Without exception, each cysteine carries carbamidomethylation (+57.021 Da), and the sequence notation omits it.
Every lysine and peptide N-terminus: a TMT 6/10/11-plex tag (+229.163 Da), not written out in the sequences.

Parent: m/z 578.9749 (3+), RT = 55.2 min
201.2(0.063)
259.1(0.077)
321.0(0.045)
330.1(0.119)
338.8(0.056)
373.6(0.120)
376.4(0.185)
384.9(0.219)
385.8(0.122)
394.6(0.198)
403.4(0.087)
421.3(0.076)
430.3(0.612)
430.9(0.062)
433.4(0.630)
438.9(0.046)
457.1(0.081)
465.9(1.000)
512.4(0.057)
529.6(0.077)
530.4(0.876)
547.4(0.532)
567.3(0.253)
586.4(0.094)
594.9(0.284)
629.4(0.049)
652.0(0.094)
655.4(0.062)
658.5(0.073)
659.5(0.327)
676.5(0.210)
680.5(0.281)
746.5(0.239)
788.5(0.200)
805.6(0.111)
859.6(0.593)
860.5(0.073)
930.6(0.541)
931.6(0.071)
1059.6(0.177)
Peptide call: QVECLAEENGK - 99%
PTMs: only the fixed ones; Molecular formula: C67[13C]8H125N17[15N]2O25S; Explained intensity: 83%; Cleavages seen: 8 of 10; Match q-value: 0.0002; From protein: Kinesin-like protein KIF15 (KIF15, Q9NS87); Residues: 1332-1342; Residues the ladder does not order: Q1-E3
Identified fragments:
- y(4) 2+, 338.8
- y(1), 376.4
- y(5) 2+, 403.4
- b(5)-H2O 2+, 421.3
- b(5) 2+, 430.3
- y(2), 433.4
- y(6) 2+, 438.9
- b(6)-H2O 2+, 457.1
- b(6) 2+, 465.9
- b(7) 2+, 530.4
- y(3), 547.4
- b(3), 586.4
- b(8) 2+, 594.9
- b(9) 2+, 652.0
- y(4)-H2O, 658.5
- y(4)-NH3, 659.5
- y(4), 676.5
- b(10) 2+ or y(10)-H2O 2+, 680.5
- b(4), 746.5
- y(5)-NH3, 788.5
- y(5), 805.6
- b(5), 859.6
- b(5) isotope, 860.5
- b(6), 930.6
- b(6) isotope, 931.6
- b(7), 1059.6

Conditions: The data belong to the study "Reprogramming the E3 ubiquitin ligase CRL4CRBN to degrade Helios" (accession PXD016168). Sample species: Homo sapiens. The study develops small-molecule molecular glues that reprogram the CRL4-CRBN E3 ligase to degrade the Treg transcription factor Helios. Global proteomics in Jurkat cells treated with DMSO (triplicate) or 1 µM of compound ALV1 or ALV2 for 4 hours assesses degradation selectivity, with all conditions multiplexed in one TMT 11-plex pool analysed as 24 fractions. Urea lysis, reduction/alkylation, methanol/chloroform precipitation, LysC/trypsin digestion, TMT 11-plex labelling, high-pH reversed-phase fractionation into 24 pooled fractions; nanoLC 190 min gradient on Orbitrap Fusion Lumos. Conditions of this sample: run type: fraction series; strain: Jurkat; material: cells; health: T-cell acute lymphoblastic leukemia cell line; time: 4 hours; tmt channels: vehicle (DMSO) x3, ALV1 1 µM, ALV2 1 µM; fraction: 20. Peptides were produced with trypsin as the protease. Measured on Orbitrap Fusion Lumos (CID). Fragment tolerance: 0.5 m/z.